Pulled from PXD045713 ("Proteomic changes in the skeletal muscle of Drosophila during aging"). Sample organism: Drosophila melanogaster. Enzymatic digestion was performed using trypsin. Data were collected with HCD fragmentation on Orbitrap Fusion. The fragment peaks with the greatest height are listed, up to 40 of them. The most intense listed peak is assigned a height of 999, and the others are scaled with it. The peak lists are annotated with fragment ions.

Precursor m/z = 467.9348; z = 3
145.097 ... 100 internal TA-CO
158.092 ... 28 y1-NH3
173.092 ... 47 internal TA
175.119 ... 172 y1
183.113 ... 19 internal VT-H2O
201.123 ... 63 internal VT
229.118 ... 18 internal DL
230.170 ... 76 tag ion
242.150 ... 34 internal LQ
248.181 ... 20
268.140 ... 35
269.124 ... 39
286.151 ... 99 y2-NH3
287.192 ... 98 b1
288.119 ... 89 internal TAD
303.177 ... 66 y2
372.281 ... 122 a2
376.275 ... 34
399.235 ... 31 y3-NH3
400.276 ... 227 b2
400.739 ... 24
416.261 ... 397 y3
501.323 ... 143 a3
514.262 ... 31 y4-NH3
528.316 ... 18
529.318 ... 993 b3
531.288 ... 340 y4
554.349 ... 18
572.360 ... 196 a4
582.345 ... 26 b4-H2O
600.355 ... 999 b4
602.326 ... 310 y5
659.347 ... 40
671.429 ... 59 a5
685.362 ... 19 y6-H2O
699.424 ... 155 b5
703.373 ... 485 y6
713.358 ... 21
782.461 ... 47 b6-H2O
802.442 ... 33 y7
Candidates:
1) (+229.16)-GIEAVTADLQR - secure, 99%
PTMs: a TMT 6/10/11-plex tag on the N-terminus
Molecular formula: C57[13C]4H105N16[15N]O20
Share of listed intensity explained: 96%
Bond coverage: 10 of 10
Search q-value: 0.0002
Protein: Pyridoxal-dependent decarboxylase domain-containing protein 1 (Dmel\CG1486, Q9VRG8)
Residues: 675-685
Species: Drosophila melanogaster
Neutral mass: 1400.783 Da